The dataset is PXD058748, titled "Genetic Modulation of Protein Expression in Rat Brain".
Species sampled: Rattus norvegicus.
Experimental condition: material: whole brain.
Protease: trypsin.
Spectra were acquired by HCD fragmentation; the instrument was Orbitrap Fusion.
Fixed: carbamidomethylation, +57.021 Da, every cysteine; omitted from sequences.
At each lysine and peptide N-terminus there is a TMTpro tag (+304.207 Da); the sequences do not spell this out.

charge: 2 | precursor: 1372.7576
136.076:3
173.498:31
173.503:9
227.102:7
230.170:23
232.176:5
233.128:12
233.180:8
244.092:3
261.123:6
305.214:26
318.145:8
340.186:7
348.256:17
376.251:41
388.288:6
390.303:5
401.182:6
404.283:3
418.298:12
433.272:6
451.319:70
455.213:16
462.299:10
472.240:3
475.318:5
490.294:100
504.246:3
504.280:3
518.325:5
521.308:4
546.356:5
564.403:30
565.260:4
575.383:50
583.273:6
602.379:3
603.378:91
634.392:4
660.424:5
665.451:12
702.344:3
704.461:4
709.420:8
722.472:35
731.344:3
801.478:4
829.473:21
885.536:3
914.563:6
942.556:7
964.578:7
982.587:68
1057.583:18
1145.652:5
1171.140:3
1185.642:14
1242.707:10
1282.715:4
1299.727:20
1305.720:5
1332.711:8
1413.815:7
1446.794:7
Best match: ANLPELDQFLGPYPYGTLK, very high, 99%
Elemental formula: C117[13C]14H200N24[15N]4O35
Theoretical neutral mass: 2743.5082 Da
Precursor mass error: -2.8 ppm
Share of listed intensity explained: 79%
Bond coverage: 17 of 18
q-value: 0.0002
Organism: Rattus norvegicus
Measured neutral mass: 2743.501 Da
Stretches of unproven order: P4-E5
Interpreted peaks:
490.294 → b2
603.378 → b3
451.319 → y1
982.587 → y6
575.383 → a3
376.251 → b1
722.472 → y4
564.403 → y2
305.214 → tag ion
829.473 → b5
1299.727 → y9
1057.583 → b7
348.256 → a1
455.213 → internal PELD
1185.642 → b8
233.128 → internal PY-CO
665.451 → y3
462.299 → a2
1242.707 → y8
1332.711 → b9
318.145 → internal GPY
227.102 → internal PE
964.578 → y6-H2O
942.556 → b6
340.186 → internal LPE
914.563 → a6
583.273 → internal PELDQ
261.123 → internal PY
1145.652 → y7
801.478 → a5
704.461 → y4-H2O
504.246 → internal LDQF
136.076 → imm Y
885.536 → y5
244.092 → internal DQ